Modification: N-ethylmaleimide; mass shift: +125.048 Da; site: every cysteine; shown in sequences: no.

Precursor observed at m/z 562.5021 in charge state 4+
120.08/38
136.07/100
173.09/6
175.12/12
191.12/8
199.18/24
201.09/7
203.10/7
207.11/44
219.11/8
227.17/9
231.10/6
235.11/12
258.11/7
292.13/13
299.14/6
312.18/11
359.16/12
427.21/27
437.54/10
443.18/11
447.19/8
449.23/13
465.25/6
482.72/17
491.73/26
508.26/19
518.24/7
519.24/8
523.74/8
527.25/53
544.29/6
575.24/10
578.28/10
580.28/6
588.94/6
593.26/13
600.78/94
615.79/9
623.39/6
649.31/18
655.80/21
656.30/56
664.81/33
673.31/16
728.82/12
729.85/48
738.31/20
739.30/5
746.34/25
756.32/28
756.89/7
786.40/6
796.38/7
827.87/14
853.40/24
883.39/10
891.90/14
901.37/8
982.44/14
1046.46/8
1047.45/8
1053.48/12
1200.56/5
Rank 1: SFTEQYYQFAEGFAEHHR (confidence 99%)
PTMs: none; Elemental formula: C103H135N27O31; Precursor mass error: -1.1 ppm; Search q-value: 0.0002; Observed mass: 2245.979 Da
Assignments:
175.12: y1
312.18: y2
449.23: y3
578.28: y4
649.31: y5
796.38: y6
853.40: y7
427.21: y7^2
982.44: y8
491.73: y8^2
1053.48: y9
527.25: y9^2
1200.56: y10
600.78: y10^2
664.81: y11^2
746.34: y12^2
827.87: y13^2
891.90: y14^2
235.11: b2
593.26: b5
756.32: b6
1047.45: b8
482.72: y8-18^2
518.24: y9-18^2
655.80: y11-18^2
656.30: y11-17^2
883.39: y14-17^2
447.19: b4-18
575.24: b5-18
738.31: b6-18
901.37: b7-18
207.11: a2
173.09: int. AE-28
191.12: int. FA-28
201.09: int. AE
203.10: int. TE-28
219.11: int. FA
231.10: int. TE
258.11: int. EQ
292.13: int. QY
359.16: int. TEQ
120.08: immonium F
136.07: immonium Y

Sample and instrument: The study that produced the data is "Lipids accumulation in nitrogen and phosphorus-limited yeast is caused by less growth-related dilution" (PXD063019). Organisms in this study: Yarrowia lipolytica and Rhodotorula toruloides. The proteins underwent trypsin digestion. The technique used to fragment the peptides was HCD.